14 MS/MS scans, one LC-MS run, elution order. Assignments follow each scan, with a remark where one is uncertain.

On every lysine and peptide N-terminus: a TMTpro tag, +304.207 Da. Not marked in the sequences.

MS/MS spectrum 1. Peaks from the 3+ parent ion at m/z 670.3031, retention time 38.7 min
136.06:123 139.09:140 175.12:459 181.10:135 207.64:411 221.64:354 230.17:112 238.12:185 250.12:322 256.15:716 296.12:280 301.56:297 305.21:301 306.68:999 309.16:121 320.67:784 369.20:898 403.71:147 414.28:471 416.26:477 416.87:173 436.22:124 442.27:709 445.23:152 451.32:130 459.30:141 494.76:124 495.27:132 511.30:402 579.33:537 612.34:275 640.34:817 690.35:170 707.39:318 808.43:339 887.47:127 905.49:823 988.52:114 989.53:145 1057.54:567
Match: HS[Phospho]EPST[Phospho]PTQYGALR selected as M+1
Estimated confidence: 98%
Other candidates: none in contention
PTMs: phosphorylation on S2 and phosphorylation on T6
Matched intensity: 66%
Bond coverage: 7 of 13
Protein's organism: Mus musculus
Peak identities:
369.20  b4-H3PO4^2
905.49  y8
640.34  b3-H3PO4
320.67  b3-H3PO4^2
256.15  b2-H3PO4^2
442.27  b1
579.33  y5
416.26  y4
414.28  a1
175.12  y1
511.30  b2-H3PO4
221.64  b1^2
808.43  y7
707.39  y6
305.21  tag ion
690.35  y6-NH3
989.53  y9-H3PO4 13C
495.27  y9-H3PO4^2 13C
887.47  y8-H2O
494.76  y9-H3PO4^2
988.52  y9-H3PO4

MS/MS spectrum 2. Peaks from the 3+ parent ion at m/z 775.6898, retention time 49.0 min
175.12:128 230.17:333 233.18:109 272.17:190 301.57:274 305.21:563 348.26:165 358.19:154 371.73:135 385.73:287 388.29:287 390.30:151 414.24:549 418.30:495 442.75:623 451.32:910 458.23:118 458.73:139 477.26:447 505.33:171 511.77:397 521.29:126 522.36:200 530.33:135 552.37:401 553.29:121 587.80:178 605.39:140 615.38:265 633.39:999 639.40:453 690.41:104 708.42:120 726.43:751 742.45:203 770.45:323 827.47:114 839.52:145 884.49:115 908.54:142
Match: ISQHGGS[Phospho]ST[Phospho]S[Phospho]LSSTK
Estimated confidence: 45%
Other candidates: ISQHGGS[Phospho]S[Phospho]TS[Phospho]LSSTK - 45%; ISQHGGS[Phospho]S[Phospho]T[Phospho]SLSSTK - 5%
The doubt is over which residue is modified.
Protein's organism: Mus musculus
Peak identities (first sequence):
633.39  b3
451.32  y1
726.43  y4
442.75  b6^2
305.21  tag ion
414.24  b5^2
418.30  b1
639.40  y3
477.26  b7-H3PO4^2
552.37  y2
770.45  b4
385.73  b4^2
615.38  b3-H2O
742.45  a4
505.33  b2
390.30  a1
839.52  y5
908.54  y6-H3PO4
605.39  a3
708.42  y4-H2O
884.49  b6
827.47  b5

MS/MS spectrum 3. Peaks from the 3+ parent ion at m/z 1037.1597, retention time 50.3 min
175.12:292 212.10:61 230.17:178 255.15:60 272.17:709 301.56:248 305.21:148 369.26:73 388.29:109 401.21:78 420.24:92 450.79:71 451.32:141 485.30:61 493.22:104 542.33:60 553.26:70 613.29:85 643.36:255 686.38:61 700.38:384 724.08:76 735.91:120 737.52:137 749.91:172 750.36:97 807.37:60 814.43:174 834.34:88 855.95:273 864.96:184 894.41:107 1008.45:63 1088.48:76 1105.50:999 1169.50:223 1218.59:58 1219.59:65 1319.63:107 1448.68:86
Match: KYS[Phospho]NSDNVETIPNSGHM[Oxidation]EEPR selected as M+1
Estimated confidence: 90%
Other candidates: none in contention
PTMs: phosphorylation on S3 and oxidation on M17
Matched intensity: 76%
Bond coverage: 6 of 20
Protein's organism: Mus musculus
Peak identities:
1105.50  y10-CH4SO
272.17  y2
700.38  b7-H3PO4^2
175.12  y1
643.36  b6-H3PO4^2
1169.50  y10
864.96  b10-H3PO4^2
814.43  b9-H3PO4^2
749.91  b8-H3PO4^2
305.21  tag ion
737.52  b1
894.41  y8-CH4SO
1319.63  y12-CH4SO
493.22  internal-PNSGH
750.36  y6-CH4SO
1448.68  y13-CH4SO
613.29  y5-CH4SO
401.21  y3
369.26  b1^2
450.79  b2^2
1219.59  y11-CH4SO 13C
1008.45  y9-CH4SO
485.30  b3-H3PO4^2
212.10  internal-PN
807.37  y7-CH4SO
255.15  y2-NH3
542.33  b4-H3PO4^2
1218.59  y11-CH4SO

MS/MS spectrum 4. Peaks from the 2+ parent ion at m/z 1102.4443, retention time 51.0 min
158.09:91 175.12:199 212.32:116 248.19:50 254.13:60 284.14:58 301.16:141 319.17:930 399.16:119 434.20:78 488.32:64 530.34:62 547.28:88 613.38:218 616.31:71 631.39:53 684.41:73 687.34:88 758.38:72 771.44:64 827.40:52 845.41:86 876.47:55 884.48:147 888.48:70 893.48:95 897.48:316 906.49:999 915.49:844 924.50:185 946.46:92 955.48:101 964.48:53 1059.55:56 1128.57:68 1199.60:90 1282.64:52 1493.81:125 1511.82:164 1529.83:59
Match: S[Phospho]RT[Phospho]AS[Phospho]LTSAAS[Phospho]IDGSR
Estimated confidence: 90%
Other candidates: none in contention
PTMs: phosphorylation on S1, phosphorylation on T3, phosphorylation on S5 and phosphorylation on S11
Matched intensity: 32%
Bond coverage: 4 of 15
Protein's organism: Mus musculus
Peak identities:
319.17  y3
175.12  y1
301.16  y3-H2O
946.46  y10-H3PO4
158.09  y1-NH3
687.34  y7-H3PO4
547.28  y5
845.41  y9-H3PO4
434.20  y4
758.38  y8-H3PO4
616.31  y6-H3PO4
530.34  b2-H3PO4
1059.55  y11-H3PO4

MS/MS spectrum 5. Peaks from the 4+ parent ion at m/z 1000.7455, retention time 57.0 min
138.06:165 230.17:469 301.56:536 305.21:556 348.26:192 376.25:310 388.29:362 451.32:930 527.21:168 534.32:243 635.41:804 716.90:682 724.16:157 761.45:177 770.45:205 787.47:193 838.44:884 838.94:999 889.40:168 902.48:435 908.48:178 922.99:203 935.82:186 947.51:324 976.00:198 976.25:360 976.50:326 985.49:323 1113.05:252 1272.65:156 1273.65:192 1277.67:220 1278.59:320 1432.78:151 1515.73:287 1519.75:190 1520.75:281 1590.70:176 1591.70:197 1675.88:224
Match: ASAPRPPPAPADGADPAPVEESEARPDGEGS[Phospho]PSK selected as M+2
Estimated confidence: 90%
Other candidates: none in contention
PTMs: phosphorylation on S31
Matched intensity: 55%
Bond coverage: 7 of 33
Protein's organism: Mus musculus
Peak identities:
838.94  b15^2 13C
451.32  y1
838.44  b15^2
635.41  y3
716.90  b12^2
305.21  tag ion
947.51  y7-H3PO4
376.25  b1
1113.05  y19-H3PO4^2
534.32  b3
1675.88  b15
770.45  b5-NH3
787.47  b5
348.26  a1
761.45  y5-H3PO4
527.21  internal-PADGAD
1432.78  b12

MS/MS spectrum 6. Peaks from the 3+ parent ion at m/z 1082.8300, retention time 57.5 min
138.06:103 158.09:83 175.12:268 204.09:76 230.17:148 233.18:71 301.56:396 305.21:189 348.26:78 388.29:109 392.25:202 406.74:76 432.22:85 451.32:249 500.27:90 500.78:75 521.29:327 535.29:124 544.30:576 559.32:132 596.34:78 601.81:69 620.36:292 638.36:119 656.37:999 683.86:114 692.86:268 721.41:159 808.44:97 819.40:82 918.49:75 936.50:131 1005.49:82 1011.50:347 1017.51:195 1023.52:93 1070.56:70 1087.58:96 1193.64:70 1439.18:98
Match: SEVTSQSGLSNS[Phospho]SDS[Phospho]LDSSTRPPSVTR selected as M+1
Estimated confidence: 30%
Other candidates: SEVTSQSGLS[Phospho]NSSDS[Phospho]LDSSTRPPSVTR selected as M+1 - 30%; SEVTSQSGLSNSS[Phospho]DS[Phospho]LDSSTRPPSVTR selected as M+1 - 30%
The doubt is over which residue is modified.
Protein's organism: Mus musculus
Peak identities (first sequence):
656.37  y6
544.30  y10^2
521.29  b2
620.36  b3
692.86  y13-H3PO4^2
175.12  y1
392.25  b1
305.21  tag ion
721.41  b4
559.32  y5
936.50  b6
535.29  y10-H2O^2
638.36  y6-H2O
808.44  b5
1087.58  y10
1023.52  b7
432.22  internal-SSTR
158.09  y1-NH3
406.74  y7^2
918.49  b6-H2O
500.78  y9^2
1193.64  b9
1070.56  y10-NH3
601.81  y11^2

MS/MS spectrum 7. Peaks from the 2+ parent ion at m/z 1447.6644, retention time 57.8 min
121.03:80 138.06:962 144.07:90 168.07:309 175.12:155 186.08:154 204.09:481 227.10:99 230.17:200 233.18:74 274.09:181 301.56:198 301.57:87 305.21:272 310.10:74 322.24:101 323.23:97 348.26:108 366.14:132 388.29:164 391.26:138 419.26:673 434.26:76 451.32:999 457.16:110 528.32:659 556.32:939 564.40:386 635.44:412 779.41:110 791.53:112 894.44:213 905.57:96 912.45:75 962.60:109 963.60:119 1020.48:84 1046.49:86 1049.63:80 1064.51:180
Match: NHPGSDTS[Phospho]PEAEAS[Phospho]SGGGGVALK selected as M+1
Estimated confidence: 40%
Other candidates: NHPGSDT[Phospho]SPEAEAS[Phospho]SGGGGVALK selected as M+1 - 25%; NHPGSDT[Phospho]S[Phospho]PEAEASSGGGGVALK selected as M+1 - 10%; NHPGS[Phospho]DTSPEAEAS[Phospho]SGGGGVALK selected as M+1 - 5%
The doubt is over which residue is modified.
Peak identities (first sequence):
451.32  y1
556.32  b2
419.26  b1
528.32  a2
635.44  y3
564.40  y2
305.21  tag ion
894.44  b6-H2O
391.26  a1
963.60  y8 13C
791.53  y5
779.41  b5-H2O
962.60  y8
227.10  internal-PE
905.57  y7
1049.63  y9
912.45  b6

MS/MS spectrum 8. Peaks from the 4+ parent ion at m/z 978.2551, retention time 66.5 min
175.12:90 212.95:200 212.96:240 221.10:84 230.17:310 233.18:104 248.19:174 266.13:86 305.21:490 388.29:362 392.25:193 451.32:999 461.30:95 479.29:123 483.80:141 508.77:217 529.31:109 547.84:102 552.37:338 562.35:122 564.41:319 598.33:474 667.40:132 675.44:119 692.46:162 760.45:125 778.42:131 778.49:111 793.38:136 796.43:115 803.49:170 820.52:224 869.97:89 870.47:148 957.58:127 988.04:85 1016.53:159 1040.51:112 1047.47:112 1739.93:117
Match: SHS[Phospho]PTHT[Phospho]PTPETKPPTEDELHQQIK selected as M+2
Estimated confidence: 55%
Other candidates: SHS[Phospho]PTHTPT[Phospho]PETKPPTEDELHQQIK selected as M+2 - 20%; SHS[Phospho]PTHTPTPET[Phospho]KPPTEDELHQQIK selected as M+2 - 5%
The doubt is over which residue is modified.
Protein's organism: Mus musculus
Peak identities (first sequence):
451.32  y1
305.21  tag ion
598.33  b3-H3PO4
564.41  y2
820.52  y4
392.25  b1
803.49  y4-NH3
692.46  y3
870.47  y12^2 13C
957.58  y5
760.45  internal-PETK
479.29  y5^2
675.44  y3-NH3
796.43  b5-H3PO4
529.31  b2
869.97  y12^2
266.13  internal-HQ

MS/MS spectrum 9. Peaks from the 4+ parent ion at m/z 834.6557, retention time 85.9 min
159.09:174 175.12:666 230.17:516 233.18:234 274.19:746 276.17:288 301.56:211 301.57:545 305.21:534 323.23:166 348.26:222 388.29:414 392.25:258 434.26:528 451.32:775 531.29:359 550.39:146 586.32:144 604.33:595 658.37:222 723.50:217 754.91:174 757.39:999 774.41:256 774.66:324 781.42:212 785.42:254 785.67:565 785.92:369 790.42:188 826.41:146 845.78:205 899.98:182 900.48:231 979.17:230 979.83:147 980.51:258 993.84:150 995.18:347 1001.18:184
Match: ETS[Phospho]PTRGEPVPAWEGKS[Phospho]PEQEVR selected as M+1
Estimated confidence: 75%
Other candidates: ET[Phospho]SPTRGEPVPAWEGKS[Phospho]PEQEVR selected as M+1 - 15%
The doubt is over which residue is modified.
Protein's organism: Mus musculus
Peak identities (first sequence):
757.39  y6
274.19  y2
175.12  y1
604.33  b3-H3PO4
305.21  tag ion
434.26  b1
531.29  y4
900.48  y13-H3PO4^2 13C
658.37  y9-H3PO4^2
899.98  y13-H3PO4^2
754.91  b12-H3PO4^2
159.09  imm W
826.41  y7-H3PO4

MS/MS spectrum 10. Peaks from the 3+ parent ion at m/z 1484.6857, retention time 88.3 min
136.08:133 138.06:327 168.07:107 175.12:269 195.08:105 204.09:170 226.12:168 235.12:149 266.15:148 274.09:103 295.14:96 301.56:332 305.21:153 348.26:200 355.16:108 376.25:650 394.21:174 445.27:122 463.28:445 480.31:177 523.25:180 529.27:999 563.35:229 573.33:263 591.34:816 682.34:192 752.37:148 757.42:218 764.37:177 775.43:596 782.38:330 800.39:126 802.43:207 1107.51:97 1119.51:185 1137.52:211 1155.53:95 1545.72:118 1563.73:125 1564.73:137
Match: ASQPSPPAQEAGYSTLAQSYTPDHPSELPEEPSS[Phospho]PQER selected as M+2
Estimated confidence: 30%
Other candidates: ASQPSPPAQEAGYSTLAQSYTPDHPS[Phospho]ELPEEPSSPQER selected as M+2 - 15%; ASQPSPPAQEAGYSTLAQSYTPDHPSELPEEPS[Phospho]SPQER selected as M+2 - 5%
The doubt is over which residue is modified.
Peak identities (first sequence):
529.27  y4
591.34  b3
376.25  b1
775.43  b5
463.28  b2
782.38  y7-H3PO4
175.12  y1
573.33  b3-H2O
563.35  a3
757.42  b5-H2O
1137.52  y10-H3PO4
348.26  a1
523.25  internal-PPAQE
394.21  internal-PPAQ
226.12  internal-QP
305.21  tag ion
235.12  internal-HP
266.15  internal-PPA
1564.73  y14-H3PO4 13C
136.08  imm Y
1563.73  y14-H3PO4
445.27  b2-H2O
355.16  internal-PQE

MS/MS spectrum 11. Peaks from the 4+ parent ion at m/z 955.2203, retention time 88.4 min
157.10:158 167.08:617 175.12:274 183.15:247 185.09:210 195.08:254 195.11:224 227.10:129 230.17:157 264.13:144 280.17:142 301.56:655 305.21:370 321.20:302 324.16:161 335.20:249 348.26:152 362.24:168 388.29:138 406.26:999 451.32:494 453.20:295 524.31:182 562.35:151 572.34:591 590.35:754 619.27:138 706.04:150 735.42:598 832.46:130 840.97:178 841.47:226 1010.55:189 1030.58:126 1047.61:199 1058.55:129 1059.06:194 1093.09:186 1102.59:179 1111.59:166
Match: TPSPPEEPSPLPS[Phospho]PT[Phospho]ASPN[Deamidated]HTLAPASPAPVRPR
Estimated confidence: 15%
Other candidates: TPSPPEEPS[Phospho]PLPSPTAS[Phospho]PNHTLAPASPAPVRPR selected as M+1 - 10%; TPSPPEEPS[Phospho]PLPS[Phospho]PTASPNHTLAPASPAPVRPR selected as M+1 - 10%; TPSPPEEPSPLPS[Phospho]PTAS[Phospho]PNHTLAPASPAPVRPR selected as M+1 - 5%
Peak identities (first sequence):
406.26  b1
590.35  b3
167.08  internal-PS-H2O
735.42  y14^2
572.34  b3-H2O
305.21  tag ion
453.20  internal-PPEE
175.12  y1
841.47  y16^2
195.11  internal-PP
185.09  internal-PS
1047.61  y10
1010.55  y20-H3PO4^2
524.31  y10^2
324.16  internal-PPE
157.10  internal-PS-CO
562.35  a3
832.46  y16-H2O^2
227.10  internal-PE
1030.58  y10-NH3

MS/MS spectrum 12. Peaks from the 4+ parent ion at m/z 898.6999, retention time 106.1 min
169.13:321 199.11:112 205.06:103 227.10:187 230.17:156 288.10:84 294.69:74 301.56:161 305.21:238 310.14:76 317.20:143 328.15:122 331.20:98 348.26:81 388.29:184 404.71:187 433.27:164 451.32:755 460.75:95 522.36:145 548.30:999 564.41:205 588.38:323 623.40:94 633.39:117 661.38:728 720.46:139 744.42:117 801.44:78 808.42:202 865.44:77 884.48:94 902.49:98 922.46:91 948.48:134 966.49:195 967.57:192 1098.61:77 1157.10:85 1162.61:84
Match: QDIM[Oxidation]GTPVPETTLYHTFQQSS[Phospho]LQHK selected as M+1
Estimated confidence: 15%
Other candidates: QDIM[Oxidation]GTPVPETTLYHTFQQS[Phospho]SLQHK selected as M+1 - 15%; QDIM[Oxidation]GTPVPETTLYHTFQQS[Phospho]SLQ[Deamidated]HK - 10%; QDIM[Oxidation]GTPVPETTLYHT[Phospho]FQQSSLQHK selected as M+1 - 10%
Peak identities (first sequence):
548.30  b2
451.32  y1
661.38  b3
588.38  y2
305.21  tag ion
808.42  b4
966.49  b6
227.10  internal-PE
433.27  b1
948.48  b6-H2O
328.15  internal-PET
633.39  a3
744.42  b4-CH4SO
199.11  internal-TP
205.06  internal-M[Oxidation]G
902.49  b6-CH4SO
1162.61  b8
801.44  b5-CH4SO
865.44  b5
1098.61  b8-CH4SO
310.14  internal-PET-H2O
294.69  y2^2

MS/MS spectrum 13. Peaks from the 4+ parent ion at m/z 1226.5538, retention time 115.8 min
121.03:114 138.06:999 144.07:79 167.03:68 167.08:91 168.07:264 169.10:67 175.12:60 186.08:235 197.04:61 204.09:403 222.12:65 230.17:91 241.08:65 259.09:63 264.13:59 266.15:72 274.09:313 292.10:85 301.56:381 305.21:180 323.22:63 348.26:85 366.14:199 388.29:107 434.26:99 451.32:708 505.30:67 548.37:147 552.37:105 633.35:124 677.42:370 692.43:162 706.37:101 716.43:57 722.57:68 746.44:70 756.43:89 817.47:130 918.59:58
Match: EAQGQEGEEAEEGEEKEEEEGAAATS[Phospho]PPAEEAAS[Phospho]PEK selected as M+1
Estimated confidence: 50%
Other candidates: EAQGQEGEEAEEGEEKEEEEGAAAT[Phospho]SPPAEEAAS[Phospho]PEK selected as M+1 - 5%
The doubt is over which residue is modified.
Peak identities (first sequence):
451.32  y1
677.42  y3
305.21  tag ion
817.47  y5-H3PO4
633.35  b3
706.37  y11-H3PO4^2
434.26  b1
266.15  internal-PPA
746.44  y4-H3PO4
505.30  b2

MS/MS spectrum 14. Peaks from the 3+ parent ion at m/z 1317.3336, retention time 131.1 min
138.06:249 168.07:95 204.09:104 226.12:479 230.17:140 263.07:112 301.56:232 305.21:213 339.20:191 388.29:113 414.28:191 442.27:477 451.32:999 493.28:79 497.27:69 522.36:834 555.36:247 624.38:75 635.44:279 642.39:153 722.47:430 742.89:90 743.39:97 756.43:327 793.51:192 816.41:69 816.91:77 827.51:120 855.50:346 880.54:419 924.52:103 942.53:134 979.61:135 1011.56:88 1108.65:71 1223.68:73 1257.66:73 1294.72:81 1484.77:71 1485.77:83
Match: HLSNVSST[Phospho]GSIDM[Oxidation]VDSPQLATLADEVSASLAK selected as M+2
Estimated confidence: 35%
Other candidates: HLSNVSSTGS[Phospho]IDM[Oxidation]VDSPQLATLADEVSASLAK selected as M+2 - 30%; HLSNVSS[Phospho]TGSIDM[Oxidation]VDSPQLATLADEVSASLAK selected as M+2 - 25%
The doubt is over which residue is modified.
Protein's organism: Mus musculus
Peak identities (first sequence):
451.32  y1
522.36  y2
226.12  internal-PQ
442.27  b1
722.47  y4
880.54  y6
855.50  b5
756.43  b4
635.44  y3
555.36  b2
305.21  tag ion
793.51  y5
414.28  a1
339.20  internal-PQL
642.39  b3
979.61  y7
942.53  b6
827.51  a5
263.07  internal-DM[Oxidation]
924.52  b6-H2O
743.39  b12-H3PO4^2 13C
742.89  b12-H3PO4^2
1011.56  b7-H2O
1485.77  b12-H3PO4 13C
1294.72  y10
816.91  b13-H3PO4^2 13C
624.38  b3-H2O
1223.68  y9
1484.77  b12-H3PO4
1108.65  y8
816.41  b13-H3PO4^2

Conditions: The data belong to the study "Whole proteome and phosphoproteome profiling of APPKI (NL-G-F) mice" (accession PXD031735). The sample was prepared from Mus musculus. Sample conditions: material: brain. Cleavage enzyme: trypsin. Measured on Q Exactive HF (HCD).